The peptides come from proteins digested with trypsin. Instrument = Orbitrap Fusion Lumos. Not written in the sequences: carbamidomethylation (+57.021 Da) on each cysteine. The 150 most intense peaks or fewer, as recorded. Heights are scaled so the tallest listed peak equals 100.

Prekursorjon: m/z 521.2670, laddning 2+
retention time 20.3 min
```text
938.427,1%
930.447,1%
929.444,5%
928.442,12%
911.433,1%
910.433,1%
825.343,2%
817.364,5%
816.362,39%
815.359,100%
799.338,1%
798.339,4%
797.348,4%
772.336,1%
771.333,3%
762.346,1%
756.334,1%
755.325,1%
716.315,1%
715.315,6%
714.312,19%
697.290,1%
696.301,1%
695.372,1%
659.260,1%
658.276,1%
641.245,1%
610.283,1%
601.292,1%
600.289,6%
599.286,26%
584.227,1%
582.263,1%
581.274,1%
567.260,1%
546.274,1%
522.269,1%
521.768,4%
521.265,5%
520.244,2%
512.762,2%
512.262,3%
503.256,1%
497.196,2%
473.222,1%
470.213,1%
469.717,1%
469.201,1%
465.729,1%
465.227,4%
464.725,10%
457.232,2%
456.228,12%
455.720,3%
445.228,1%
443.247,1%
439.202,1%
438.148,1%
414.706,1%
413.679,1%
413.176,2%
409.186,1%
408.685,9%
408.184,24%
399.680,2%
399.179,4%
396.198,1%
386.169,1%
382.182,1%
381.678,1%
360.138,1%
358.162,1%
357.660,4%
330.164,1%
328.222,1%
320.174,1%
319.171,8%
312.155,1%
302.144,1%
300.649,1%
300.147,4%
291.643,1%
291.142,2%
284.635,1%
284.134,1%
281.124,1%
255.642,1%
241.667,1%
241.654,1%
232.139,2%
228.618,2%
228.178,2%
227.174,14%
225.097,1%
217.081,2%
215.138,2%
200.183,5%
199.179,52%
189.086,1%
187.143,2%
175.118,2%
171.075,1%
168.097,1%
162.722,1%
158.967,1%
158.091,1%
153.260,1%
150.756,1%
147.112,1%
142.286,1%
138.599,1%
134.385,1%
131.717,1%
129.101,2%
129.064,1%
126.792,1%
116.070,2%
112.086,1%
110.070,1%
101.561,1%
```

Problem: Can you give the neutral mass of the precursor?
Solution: 1040.519 Da. Working: subtract the proton mass 1.00728 from the m/z, then multiply by 2.

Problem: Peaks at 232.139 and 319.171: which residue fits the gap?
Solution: The residue matching the gap of 87.032 is serine (S), residue mass 87.032.

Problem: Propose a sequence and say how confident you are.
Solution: IITDE(+14.02)HSGR
Estimated confidence: good

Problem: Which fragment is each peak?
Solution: y1 175.118, y2 232.139, y3 319.171, y4 456.228, y4^2 228.618, y5 599.286, y5^2 300.147, y6 714.312, y6^2 357.660, y7 815.359, y7^2 408.184, y8 928.442, y8^2 464.725, b2 227.174, b3 328.222, b4 443.247, y1-NH3 158.091, y3-NH3 302.144, y4-NH3 439.202, y5-H2O 581.274, y5-NH3 582.263, y5-H2O^2 291.142, y6-H2O 696.301, y6-NH3 697.290, y7-H2O 797.348, y7-NH3 798.339, y7-H2O^2 399.179, y8-H2O 910.433, y8-H2O^2 455.720, a2 199.179, precursor-H2O^2 512.262, precursor^2 521.265, internal IT-CO 187.143, internal TD-CO 189.086, internal IT 215.138, internal TD 217.081, internal HS 225.097, internal E(+14.02)H 281.124, internal ITD-H2O 312.155, internal ITD 330.164, internal TDE(+14.02) 360.138, internal ITDE(+14.02) 473.222, internal TDE(+14.02)H 497.196, immonium H 110.070, immonium R-NH3 112.086, a2 iso1 200.183, b2 iso1 228.178, y5-H2O^2 iso1 291.643, y5^2 iso1 300.649, y3 iso1 320.174, y6^2 iso1 358.162, y7-H2O^2 iso1 399.680, y7^2 iso1 408.685, y7^2 iso2 409.186, y4 iso1 457.232, y8^2 iso1 465.227, y8^2 iso2 465.729, precursor-H2O^2 iso1 512.762, precursor^2 iso1 521.768, precursor^2 iso2 522.269, y5 iso1 600.289, y5 iso2 601.292, y6 iso1 715.315, y6 iso2 716.315, y7-NH3 iso1 799.338, y7 iso1 816.362, y7 iso2 817.364, y8-H2O iso1 911.433, y8 iso1 929.444, y8 iso2 930.447

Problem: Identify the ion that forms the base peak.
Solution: The ion y7 accounts for m/z 815.359: the last 7 residues (TDEHSGR), charge 1+.

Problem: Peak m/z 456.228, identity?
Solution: At m/z 456.228: y4, corresponding to the last 4 residues (HSGR), charge 1+.

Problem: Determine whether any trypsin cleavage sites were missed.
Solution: None present.